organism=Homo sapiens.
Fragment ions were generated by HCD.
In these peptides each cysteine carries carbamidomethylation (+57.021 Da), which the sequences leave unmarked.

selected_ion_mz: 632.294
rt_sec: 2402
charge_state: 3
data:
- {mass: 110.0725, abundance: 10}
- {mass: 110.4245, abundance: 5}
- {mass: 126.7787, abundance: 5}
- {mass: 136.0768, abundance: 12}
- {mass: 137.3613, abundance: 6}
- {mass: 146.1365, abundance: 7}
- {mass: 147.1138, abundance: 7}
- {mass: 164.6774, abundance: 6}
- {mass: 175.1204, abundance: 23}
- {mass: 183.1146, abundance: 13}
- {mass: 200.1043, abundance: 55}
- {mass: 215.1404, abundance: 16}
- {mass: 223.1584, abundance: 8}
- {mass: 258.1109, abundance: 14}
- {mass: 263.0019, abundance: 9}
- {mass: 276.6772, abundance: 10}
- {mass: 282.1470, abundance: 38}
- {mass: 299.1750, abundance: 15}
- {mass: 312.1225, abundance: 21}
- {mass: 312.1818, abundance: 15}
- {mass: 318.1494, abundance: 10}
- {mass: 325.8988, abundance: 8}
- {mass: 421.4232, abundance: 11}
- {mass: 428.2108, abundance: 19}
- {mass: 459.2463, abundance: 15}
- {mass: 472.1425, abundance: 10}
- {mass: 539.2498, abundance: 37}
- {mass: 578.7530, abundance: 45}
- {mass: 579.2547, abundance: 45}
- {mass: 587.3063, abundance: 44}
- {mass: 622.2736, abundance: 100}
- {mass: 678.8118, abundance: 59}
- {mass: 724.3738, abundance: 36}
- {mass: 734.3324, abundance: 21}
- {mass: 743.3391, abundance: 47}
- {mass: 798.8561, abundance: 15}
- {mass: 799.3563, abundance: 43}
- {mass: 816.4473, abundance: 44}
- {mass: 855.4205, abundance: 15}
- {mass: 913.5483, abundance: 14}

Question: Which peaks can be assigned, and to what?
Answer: 110.0725 [immonium H] | 175.1204 [y1] | 183.1146 [a2] | 200.1043 [internal AQ] | 258.1109 [internal QE] | 282.1470 [b3] | 299.1750 [internal VAQ] | 312.1818 [y2] | 428.2108 [y6^2] | 459.2463 [y3] | 539.2498 [b5] | 578.7530 [y9^2] | 579.2547 [y9^2 iso1] | 587.3063 [y4] | 622.2736 [y10^2] | 678.8118 [y11^2] | 724.3738 [y5] | 734.3324 [y12-18^2] | 743.3391 [y12^2] | 798.8561 [y13-17^2] | 855.4205 [y6]

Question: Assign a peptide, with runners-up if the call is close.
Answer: [Gln->pyro-Glu]-QVAQELSGEDMHQFHR (almost certain)